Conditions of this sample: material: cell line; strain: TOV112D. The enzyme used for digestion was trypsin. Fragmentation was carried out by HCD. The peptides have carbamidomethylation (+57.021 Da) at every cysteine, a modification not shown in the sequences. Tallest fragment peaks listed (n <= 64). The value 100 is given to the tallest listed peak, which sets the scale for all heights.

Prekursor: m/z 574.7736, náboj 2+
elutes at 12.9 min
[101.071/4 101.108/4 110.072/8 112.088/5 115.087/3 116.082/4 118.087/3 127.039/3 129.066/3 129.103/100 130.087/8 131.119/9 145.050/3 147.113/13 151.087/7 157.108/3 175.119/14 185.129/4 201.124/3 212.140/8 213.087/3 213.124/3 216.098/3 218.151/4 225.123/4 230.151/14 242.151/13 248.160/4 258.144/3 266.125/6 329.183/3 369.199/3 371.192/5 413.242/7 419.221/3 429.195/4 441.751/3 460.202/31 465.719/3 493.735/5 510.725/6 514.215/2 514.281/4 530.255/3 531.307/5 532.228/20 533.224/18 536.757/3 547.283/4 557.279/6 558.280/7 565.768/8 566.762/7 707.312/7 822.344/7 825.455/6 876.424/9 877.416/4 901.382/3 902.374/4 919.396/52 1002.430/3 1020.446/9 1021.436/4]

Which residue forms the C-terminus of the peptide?
The residue is lysine (K).

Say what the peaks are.
y1 +K (147.113); y2 +T (248.160); y4 +GN (419.221); y5 +Q (547.283); y6 +C (707.312); y7 +D (822.344); y8 +P (919.396); y8^2+ (460.202); y9 +T (1020.446); y9^2+ (510.725); b2 +KT (230.151); b8 (901.382); b9 +T (1002.430); y1-H2O (129.103); y1-NH3 (130.087); y5-NH3 (530.255); y8-NH3 (902.374); b2-H2O (212.140); b2-NH3 (213.124); a1 (101.108); parent-H2O^2+ (565.768); imm. Q (101.071)

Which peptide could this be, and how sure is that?
KTPDCQGNTK
Estimated confidence: 99%